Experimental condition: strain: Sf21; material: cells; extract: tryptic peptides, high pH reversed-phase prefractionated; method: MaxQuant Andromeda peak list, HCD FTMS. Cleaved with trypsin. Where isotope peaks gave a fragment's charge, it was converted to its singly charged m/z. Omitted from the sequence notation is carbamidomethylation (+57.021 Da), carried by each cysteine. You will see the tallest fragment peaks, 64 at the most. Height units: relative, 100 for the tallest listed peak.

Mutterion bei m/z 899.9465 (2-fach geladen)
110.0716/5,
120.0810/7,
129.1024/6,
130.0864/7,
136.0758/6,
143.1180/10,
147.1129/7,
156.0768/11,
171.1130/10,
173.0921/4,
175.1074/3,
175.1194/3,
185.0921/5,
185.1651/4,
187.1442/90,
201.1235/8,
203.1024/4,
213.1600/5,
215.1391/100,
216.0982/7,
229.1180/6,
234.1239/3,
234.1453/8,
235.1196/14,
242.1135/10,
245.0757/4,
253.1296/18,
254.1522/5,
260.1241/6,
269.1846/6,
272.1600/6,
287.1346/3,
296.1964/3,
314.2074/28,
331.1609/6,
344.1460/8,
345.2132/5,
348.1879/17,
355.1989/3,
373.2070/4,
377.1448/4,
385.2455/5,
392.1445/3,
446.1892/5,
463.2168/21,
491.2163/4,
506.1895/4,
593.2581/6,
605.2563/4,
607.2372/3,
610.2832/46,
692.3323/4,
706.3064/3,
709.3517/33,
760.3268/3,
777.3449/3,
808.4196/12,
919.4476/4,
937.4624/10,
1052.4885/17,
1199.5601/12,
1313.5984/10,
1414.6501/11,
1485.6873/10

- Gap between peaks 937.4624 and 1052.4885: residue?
  Between the peaks lies a gap of 115.0261, matching aspartate (D), for which the residue mass is 115.0269.

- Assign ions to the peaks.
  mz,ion
147.1129,y1
234.1453,y2
348.1879,y3
463.2168,y4
610.2832,y5
709.3517,y6
808.4196,y7
937.4624,y8
1052.4885,y9
1199.5601,y10
1313.5984,y11
1414.6501,y12
1485.6873,y13
215.1391,b2
314.2074,b3
385.2455,b4
129.1024,y1-H2O
130.0864,y1-NH3
331.1609,y3-NH3
446.1892,y4-NH3
593.2581,y5-NH3
692.3323,y6-NH3
919.4476,y8-H2O
296.1964,b3-H2O
187.1442,a2
143.1180,VA-CO internal
171.1130,VA internal
173.0921,AT internal
185.1651,LV-CO internal
201.1235,EV-CO internal
213.1600,LV internal
216.0982,TN internal
229.1180,EV internal
245.0757,DE internal
254.1522,VAT-H2O internal
272.1600,VAT internal
287.1346,ATN internal
344.1460,DEV internal
377.1448,NFD internal
392.1445,FDE internal
491.2163,FDEV internal
506.1895,NFDE internal
120.0810,F immonium

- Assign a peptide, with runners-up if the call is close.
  {"TLVATNFDEVVFDNSK": 0.99}

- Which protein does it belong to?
  Protein disulfide-isomerase (SFRICE_018487, A0A2H1VU96, Spodoptera frugiperda), residues 369 to 384 (not unique: other genes encoding it, 1).